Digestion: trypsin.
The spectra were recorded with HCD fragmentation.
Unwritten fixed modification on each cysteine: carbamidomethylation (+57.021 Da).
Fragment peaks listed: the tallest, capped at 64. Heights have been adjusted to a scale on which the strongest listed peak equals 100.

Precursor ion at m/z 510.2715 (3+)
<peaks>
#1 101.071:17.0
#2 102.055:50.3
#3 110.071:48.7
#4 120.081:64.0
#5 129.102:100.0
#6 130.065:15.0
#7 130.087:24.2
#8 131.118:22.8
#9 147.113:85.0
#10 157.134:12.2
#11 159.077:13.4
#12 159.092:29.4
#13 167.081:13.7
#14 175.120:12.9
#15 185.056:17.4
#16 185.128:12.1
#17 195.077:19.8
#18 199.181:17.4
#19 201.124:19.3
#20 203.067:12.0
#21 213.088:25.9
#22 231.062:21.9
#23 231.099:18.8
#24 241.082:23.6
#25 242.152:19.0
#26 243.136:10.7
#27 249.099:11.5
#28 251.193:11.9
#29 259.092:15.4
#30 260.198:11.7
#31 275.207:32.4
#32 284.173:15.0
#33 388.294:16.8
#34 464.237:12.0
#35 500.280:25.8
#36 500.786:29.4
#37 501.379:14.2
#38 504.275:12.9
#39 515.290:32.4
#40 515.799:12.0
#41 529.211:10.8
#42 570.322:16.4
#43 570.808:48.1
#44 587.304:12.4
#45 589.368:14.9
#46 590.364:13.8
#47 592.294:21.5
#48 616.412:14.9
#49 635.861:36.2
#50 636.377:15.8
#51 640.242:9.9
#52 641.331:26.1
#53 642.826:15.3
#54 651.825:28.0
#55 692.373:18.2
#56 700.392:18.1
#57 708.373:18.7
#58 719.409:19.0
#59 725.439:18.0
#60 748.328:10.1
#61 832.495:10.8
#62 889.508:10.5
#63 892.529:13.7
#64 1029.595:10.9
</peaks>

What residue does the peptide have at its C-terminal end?
Lysine, i.e. K.

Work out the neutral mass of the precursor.
Mass (neutral) 1527.793 Da, computed as (m/z − 1.00728) × 3.

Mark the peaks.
{"immonium Q": 101.071, "a1": 102.055, "immonium H": 110.071, "immonium F": 120.081, "y1-H2O": 129.102, "y1-NH3": 130.087, "y1": 147.113, "a2": 231.099, "b2-H2O": 241.082, "int(LQ)": 242.152, "int(EL)": 243.136, "y4++": 251.193, "b2": 259.092, "y2": 275.207, "y3": 388.294, "y4": 501.379, "precursor-H2O+++": 504.275, "y8++": 515.290, "y9-H2O++": 570.322, "y9-NH3++": 570.808, "y5": 616.412, "y10++": 635.861, "y11++": 700.392, "b6-H2O": 748.328, "y7": 892.529}

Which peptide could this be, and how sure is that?
EELQHEFDLLKK
How sure: almost certain

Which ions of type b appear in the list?
b2.